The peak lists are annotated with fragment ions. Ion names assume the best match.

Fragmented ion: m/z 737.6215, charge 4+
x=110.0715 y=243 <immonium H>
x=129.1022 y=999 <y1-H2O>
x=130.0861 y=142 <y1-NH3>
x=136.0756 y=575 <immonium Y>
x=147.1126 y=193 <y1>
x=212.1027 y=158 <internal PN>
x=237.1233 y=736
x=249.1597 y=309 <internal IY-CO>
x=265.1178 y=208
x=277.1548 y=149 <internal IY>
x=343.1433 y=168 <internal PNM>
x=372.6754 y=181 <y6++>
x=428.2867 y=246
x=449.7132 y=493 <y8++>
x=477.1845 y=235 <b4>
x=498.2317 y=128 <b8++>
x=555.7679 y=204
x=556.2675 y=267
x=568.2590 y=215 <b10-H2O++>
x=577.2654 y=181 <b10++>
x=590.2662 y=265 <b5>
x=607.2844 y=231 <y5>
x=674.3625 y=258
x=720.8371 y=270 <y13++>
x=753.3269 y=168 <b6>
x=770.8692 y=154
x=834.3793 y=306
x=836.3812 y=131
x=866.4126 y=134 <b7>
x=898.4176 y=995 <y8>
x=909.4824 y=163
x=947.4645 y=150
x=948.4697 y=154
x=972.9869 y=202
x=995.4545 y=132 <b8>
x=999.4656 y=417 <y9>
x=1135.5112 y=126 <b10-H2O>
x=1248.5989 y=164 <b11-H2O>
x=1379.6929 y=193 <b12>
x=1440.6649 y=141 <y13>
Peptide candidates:
1) SDHHIYLEGTLLKPNMVTPGHAC(cam)TQK (0.99)
Modified residues: carbamidomethylation on C23
Elemental formula: C128H203N37O39S2
Calculated monoisotopic mass: 2946.4480 Da
Precursor mass error: +3.0 ppm
Matched intensity: 71%
Protein match: Fructose-bisphosphate aldolase A (ALDOA, P04075)
Protein's organism: Homo sapiens
Precursor neutral mass: 2946.457 Da
Cleavage: one end was not made by the enzyme

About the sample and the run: The biological source of the sample is Homo sapiens. Conditions of this sample: material: right atrium biopsy; clinical group: mitral valve regurgitation; fraction: 5. Cleaved with trypsin. Instrument: Q Exactive; fragmentation: HCD.